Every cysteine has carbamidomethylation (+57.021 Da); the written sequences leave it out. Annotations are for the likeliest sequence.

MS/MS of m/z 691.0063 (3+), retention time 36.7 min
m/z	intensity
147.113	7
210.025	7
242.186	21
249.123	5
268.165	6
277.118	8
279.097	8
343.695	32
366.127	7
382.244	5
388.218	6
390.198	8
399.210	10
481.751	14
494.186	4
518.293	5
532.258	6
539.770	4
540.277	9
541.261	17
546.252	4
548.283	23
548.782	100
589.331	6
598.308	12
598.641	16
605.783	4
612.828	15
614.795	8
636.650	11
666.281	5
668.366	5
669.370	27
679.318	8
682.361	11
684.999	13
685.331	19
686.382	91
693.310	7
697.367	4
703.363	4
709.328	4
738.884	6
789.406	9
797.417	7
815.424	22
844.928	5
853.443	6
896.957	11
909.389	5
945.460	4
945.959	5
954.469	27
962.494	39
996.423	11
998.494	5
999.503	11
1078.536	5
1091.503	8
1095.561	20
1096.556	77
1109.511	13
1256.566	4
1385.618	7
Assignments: 147.113 [y1], 249.123 [int. FE-28], 277.118 [int. FE], 279.097 [b2], 343.695 [y7^2+], 366.127 [b3], 390.198 [y4], 399.210 [y8-18^2+], 481.751 [y9^2+], 494.186 [b4], 518.293 [y5], 540.277 [int. PAKGGE], 546.252 [b10-18^2+], 589.331 [y6], 598.308 [y17^3+], 598.641 [y17^3+ iso1], 636.650 [y18^3+], 666.281 [b6], 668.366 [y7-18], 684.999 [prec-18^3+], 685.331 [prec-17^3+], 686.382 [y7], 693.310 [b12^2+], 703.363 [y13^2+], 738.884 [y14^2+], 789.406 [y15^2+], 797.417 [y8-18], 815.424 [y8], 844.928 [y16-17^2+], 853.443 [y16^2+], 896.957 [y17^2+], 909.389 [b8], 945.460 [y9-17], 945.959 [y18-17^2+], 954.469 [y18^2+], 962.494 [y9], 996.423 [b9], 1091.503 [b10-18], 1109.511 [b10], 1256.566 [b11], 1385.618 [b12]
Call: YN(+0.98)SQTAKDSIFEPAKGGEK (99%)
Precursor mass error: +3.1 ppm; Protein: Double-stranded RNA-specific adenosine deaminase (ADAR, P55265); Order not fixed by the main ion series: K7-D8, G16-E18

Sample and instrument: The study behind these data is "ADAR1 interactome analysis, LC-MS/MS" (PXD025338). organism=Homo sapiens. Recorded for this sample: strain: HEK-293T; material: cells. Enzyme used for proteolysis: trypsin. Tandem mass spectra were obtained on Q Exactive by means of HCD fragmentation.